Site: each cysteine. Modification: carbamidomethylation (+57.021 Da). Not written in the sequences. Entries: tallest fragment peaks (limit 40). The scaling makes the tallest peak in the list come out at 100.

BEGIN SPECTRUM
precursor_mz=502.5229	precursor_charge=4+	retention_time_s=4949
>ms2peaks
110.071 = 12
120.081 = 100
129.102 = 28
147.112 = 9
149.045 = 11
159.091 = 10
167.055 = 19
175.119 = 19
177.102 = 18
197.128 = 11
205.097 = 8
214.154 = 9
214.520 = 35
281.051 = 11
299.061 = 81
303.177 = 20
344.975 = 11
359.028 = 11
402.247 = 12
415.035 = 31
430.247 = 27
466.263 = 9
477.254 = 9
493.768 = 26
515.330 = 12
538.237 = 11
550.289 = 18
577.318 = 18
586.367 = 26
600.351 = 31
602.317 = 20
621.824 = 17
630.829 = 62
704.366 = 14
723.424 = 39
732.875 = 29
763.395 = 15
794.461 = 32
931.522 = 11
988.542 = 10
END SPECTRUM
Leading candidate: KVAMIGFGSQGHAHALNLR
Estimated confidence: 99%
Runners-up: none
Modifications: none
Elemental formula: C88H143N29O23S
Precursor error: -0.4 ppm
Intensity explained: 58%
Cleavages seen: 13 of 18
Protein: Ketol-acid reductoisomerase (NADP(+)) (ilvC, B9LA88)
Residues the ladder does not order: K1-M4, S9-Q10, N17-L18
Fragment ions:
H immonium	110.071
F immonium	120.081
y1	175.119
internal GF-CO	177.102
internal GF	205.097
y3	402.247
b4	430.247
y8(2+)	466.263
y4	515.330
y10-NH3(2+)	550.289
y5	586.367
b6	600.351
y11(2+)	602.317
y12-H2O(2+)	621.824
y12(2+)	630.829
y13(2+)	704.366
y6	723.424
y14(2+)	732.875
y7	794.461
y8	931.522
y9	988.542

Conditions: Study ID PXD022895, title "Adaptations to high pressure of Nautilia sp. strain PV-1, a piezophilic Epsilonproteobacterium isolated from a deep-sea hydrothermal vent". Material from Nautilia sp. PV-1 was analysed. Sample conditions: strain: PV-1; material: cells; genome: NZ_CP026530. Cleavage enzyme: trypsin. Which instrument? Q Exactive HF.